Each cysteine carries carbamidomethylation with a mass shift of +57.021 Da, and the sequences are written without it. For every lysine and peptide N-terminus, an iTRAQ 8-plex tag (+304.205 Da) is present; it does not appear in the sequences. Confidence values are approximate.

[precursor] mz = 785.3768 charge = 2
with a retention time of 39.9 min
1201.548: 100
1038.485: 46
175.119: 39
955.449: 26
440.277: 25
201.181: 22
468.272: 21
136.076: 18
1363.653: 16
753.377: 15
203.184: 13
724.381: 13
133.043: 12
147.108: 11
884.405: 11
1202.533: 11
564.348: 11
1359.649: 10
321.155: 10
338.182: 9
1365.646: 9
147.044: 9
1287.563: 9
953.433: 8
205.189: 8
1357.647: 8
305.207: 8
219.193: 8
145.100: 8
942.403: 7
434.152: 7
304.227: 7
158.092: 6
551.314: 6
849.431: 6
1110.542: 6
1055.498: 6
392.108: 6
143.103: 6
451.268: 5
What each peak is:
y(1) +R 175.119
y(2) +Y 338.182
y(3) +L 451.268
y(4) +L 564.348
y(5) +C 724.381
y(6) +C 884.405
y(7) +A 955.449
b(1) +Y 468.272
y(1)-NH3 158.092
y(2)-NH3 321.155
y(8)-CH4SO 1038.485
b(2)-CH4SO 551.314
b(6)-CH4SO 1055.498
a(1) 440.277
prec-CH4SO^2+ 753.377
internal ACC 392.108
internal CCL 434.152
imm(C(cam)) 133.043
imm(Y) 136.076
Candidate: YM(ox)ACCLLYR
Confidence: 0.99
Monoisotopic mass: 1568.7456 Da
Precursor error: -4.2 ppm
Share of listed intensity explained: 50%
Bonds covered: 8 of 8
Measured neutral mass: 1568.739 Da

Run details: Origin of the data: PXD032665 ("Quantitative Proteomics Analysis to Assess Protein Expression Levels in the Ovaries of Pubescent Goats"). Material from Capra hircus was analysed. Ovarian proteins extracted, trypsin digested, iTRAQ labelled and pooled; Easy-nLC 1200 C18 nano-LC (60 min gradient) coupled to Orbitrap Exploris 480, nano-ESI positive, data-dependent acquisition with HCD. The sample: strain: Anhui white goat; material: ovary; itraq mix: prepubertal and pubertal ovaries. Proteolysis was carried out with trypsin.